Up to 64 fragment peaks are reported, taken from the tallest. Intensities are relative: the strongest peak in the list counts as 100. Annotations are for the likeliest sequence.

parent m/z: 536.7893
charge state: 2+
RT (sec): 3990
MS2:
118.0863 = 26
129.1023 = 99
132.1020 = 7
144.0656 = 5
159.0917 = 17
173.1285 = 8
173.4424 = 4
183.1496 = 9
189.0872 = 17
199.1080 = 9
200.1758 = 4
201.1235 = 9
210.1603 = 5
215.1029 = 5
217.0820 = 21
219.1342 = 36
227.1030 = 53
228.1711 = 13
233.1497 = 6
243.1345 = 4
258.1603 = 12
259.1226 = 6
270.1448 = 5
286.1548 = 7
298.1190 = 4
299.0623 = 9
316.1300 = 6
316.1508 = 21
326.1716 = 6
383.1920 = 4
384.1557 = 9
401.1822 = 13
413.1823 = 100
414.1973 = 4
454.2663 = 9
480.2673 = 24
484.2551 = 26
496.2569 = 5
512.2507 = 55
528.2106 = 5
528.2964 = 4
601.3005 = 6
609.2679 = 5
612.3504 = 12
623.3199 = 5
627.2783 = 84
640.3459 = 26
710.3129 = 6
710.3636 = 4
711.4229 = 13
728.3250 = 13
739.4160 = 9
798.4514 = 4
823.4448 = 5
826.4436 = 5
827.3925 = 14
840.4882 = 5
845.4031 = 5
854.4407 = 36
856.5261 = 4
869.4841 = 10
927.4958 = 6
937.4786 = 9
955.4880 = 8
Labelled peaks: 118.0863 [y1] | 219.1342 [y2] | 845.4031 [y7] | 228.1711 [b2] | 454.2663 [b4] | 640.3459 [b5] | 739.4160 [b6] | 854.4407 [b7] | 955.4880 [b8] | 201.1235 [y2-H2O] | 316.1508 [y3-H2O] | 601.3005 [y5-H2O] | 827.3925 [y7-H2O] | 210.1603 [b2-H2O] | 623.3199 [b5-NH3] | 937.4786 [b8-H2O] | 200.1758 [a2] | 612.3504 [a5] | 711.4229 [a6] | 826.4436 [a7] | 927.4958 [a8] | 326.1716 [int. VPE] | 401.1822 [int. WVD] | 413.1823 [int. PEW] | 512.2507 [int. VPEW] | 627.2783 [int. PEWVD] | 728.3250 [int. PEWVDT] | 159.0917 [immonium W]
Matches: {"KVPEWVDTV": 0.99}
PTMs: none; Calculated monoisotopic mass: 1071.5601 Da; Share of listed intensity explained: 57%; Bonds covered: 6 of 8; Source protein: Small ribosomal subunit protein eS19 (RPS19, P39019); Residues: 29-37

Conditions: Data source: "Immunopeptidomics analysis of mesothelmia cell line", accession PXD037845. organism=Homo sapiens. Digestion enzyme: none used. Spectrometer: Orbitrap Fusion.